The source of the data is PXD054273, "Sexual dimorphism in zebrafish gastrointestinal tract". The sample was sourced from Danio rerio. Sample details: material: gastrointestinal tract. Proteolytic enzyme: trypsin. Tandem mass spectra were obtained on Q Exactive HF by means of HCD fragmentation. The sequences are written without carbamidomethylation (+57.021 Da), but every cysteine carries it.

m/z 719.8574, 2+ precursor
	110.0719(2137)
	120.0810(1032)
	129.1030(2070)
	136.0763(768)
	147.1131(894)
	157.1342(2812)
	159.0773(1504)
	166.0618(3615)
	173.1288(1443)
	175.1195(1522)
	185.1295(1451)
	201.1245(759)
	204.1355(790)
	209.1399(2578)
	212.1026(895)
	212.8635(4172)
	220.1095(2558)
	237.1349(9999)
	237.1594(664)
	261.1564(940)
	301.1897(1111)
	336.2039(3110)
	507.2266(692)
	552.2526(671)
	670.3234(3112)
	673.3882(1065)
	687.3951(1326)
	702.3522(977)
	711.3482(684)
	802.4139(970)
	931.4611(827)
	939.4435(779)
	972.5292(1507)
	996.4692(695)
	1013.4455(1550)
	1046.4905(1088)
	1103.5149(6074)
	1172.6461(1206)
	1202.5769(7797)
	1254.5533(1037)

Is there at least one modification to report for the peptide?
Modifications to report: none.

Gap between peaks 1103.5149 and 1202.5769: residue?
Here the gap is 99.0620, a match for valine (V) with its residue mass of 99.0684.

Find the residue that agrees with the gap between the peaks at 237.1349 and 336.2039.
Spacing 99.0690 -> valine (V), residue mass 99.0684.

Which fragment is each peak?
m/z 175.1195: y1+
m/z 687.3951: y5+
m/z 802.4139: y6+
m/z 931.4611: y7+
m/z 1046.4905: y8+
m/z 1103.5149: y9+
m/z 552.2526: y9++
m/z 1202.5769: y10+
m/z 670.3234: y11++
m/z 237.1349: b2+
m/z 336.2039: b3+
m/z 209.1399: a2+
m/z 711.3482: prec-NH3++
m/z 110.0719: imm(H)
m/z 136.0763: imm(Y)

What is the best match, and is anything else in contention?
VHVGDEDYVHLR
Certainty: 99%

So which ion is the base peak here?
The peak at m/z 237.1349 is assigned to b2+, which represents the first 2 residues (VH), charge 1+.